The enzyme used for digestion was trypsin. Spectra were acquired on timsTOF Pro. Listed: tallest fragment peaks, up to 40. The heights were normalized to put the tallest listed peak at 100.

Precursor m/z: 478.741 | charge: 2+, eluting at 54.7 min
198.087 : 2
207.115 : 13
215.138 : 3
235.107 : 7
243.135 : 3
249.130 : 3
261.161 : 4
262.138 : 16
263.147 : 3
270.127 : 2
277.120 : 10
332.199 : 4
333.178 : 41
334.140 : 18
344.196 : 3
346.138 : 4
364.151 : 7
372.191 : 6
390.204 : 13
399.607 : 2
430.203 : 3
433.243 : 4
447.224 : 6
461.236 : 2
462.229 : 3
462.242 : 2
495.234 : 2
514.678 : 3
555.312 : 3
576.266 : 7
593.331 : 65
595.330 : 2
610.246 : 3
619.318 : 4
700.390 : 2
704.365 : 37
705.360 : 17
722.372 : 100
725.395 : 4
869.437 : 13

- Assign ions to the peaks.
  {"y2": 262.14, "y3": 333.18, "y5": 593.33, "y6": 722.37, "y7": 869.44, "b2": 235.11, "b3": 364.15, "y4-H2O": 462.23, "y6-H2O": 704.37, "b3-H2O": 346.14, "a2": 207.12, "internal EL-CO": 215.14, "internal EL": 243.14, "internal LF": 261.16, "internal FE": 277.12, "internal LFA": 332.20, "internal FAD": 334.14, "internal FEL-H2O": 372.19, "internal FEL": 390.20, "internal LFAD": 447.22, "internal ELFA": 461.24}

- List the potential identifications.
  1) SFELFADK, probability 0.98

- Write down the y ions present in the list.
  y2, y3, y5, y6 and y7.